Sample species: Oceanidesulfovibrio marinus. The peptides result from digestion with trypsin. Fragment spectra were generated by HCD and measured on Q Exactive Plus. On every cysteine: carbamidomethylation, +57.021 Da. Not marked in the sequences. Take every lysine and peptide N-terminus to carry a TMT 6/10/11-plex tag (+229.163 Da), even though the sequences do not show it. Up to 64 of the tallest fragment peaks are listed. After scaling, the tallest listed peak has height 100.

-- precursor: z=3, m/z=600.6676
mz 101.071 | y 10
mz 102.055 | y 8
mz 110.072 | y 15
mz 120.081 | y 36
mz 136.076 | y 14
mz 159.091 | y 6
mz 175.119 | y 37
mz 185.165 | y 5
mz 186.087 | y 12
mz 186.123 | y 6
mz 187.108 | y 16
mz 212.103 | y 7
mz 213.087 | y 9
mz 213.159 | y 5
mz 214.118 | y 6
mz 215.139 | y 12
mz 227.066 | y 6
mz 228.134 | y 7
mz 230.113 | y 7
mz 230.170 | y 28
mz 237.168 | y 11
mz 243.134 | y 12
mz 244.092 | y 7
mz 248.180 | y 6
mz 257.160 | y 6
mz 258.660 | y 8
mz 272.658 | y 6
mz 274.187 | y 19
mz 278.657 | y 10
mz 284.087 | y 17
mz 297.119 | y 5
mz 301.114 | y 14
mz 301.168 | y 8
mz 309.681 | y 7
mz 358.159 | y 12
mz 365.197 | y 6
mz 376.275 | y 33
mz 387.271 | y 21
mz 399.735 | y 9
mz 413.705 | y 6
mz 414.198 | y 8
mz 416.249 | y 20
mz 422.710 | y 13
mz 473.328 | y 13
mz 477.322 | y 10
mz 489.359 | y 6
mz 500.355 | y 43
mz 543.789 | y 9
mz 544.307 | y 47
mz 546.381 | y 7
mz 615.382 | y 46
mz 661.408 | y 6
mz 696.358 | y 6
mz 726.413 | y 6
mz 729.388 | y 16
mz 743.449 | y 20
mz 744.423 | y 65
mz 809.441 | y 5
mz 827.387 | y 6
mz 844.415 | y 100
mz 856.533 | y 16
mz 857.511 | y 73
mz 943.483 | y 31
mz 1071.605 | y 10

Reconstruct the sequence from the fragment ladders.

Precursor m/z = 600.6676, charge = 3+, neutral mass = 1798.981 Da.

y series, C-terminal end first, starting from the mass of water plus a proton (19.018):
y1 175.119: +156.101 = R
y2 274.187: +99.068 = V
y3 387.271: +113.084 = L/I
y4 500.355: +113.084 = L/I
y5 615.382: +115.027 = D
y6 744.423: +129.041 = E
y7 857.511: +113.088 = L/I
y9 1071.605: +214.094 = a mass that would fit D + V
Between the last y ion and the whole peptide (MH+): 728.38 = an unresolved gap

With a proton (1.007) as the starting point, the b ladder from the N-terminus reads:
b1 416.249: +415.242 = W with the terminal +229.16
b2 544.307: +128.058 = Q
b4 729.388: +185.081 = a mass that would fit A + N, or G + Q
b5 844.415: +115.027 = D
b6 943.483: +99.068 = V

Result: WQ<gap 185.081>DVLEDLLVR, incomplete where a mass is shown. Each L may be isoleucine.

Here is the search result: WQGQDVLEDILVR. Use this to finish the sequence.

185.081 = GQ (calculated 185.080)
Peptide mass: 1798.978 Da (calculated).

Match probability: 99%
Annotation:
  175.119 y1
  274.187 y2
  387.271 y3
  500.355 y4
  615.382 y5
  744.423 y6
  857.511 y7
  1071.605 y9
  416.249 b1
  544.307 b2
  729.388 b4
  844.415 b5
  943.483 b6
  257.160 y2-17
  726.413 y6-18
  827.387 b5-17
  185.165 int(VL-28)
  186.087 int(QG)
  213.159 int(VL)
  215.139 int(LE-28)
  243.134 int(LE)
  244.092 int(QD)
  301.114 int(GQD)
  358.159 int(LED)
  101.071 Q immonium
  102.055 E immonium
  159.091 W immonium
  230.170 cleaved tag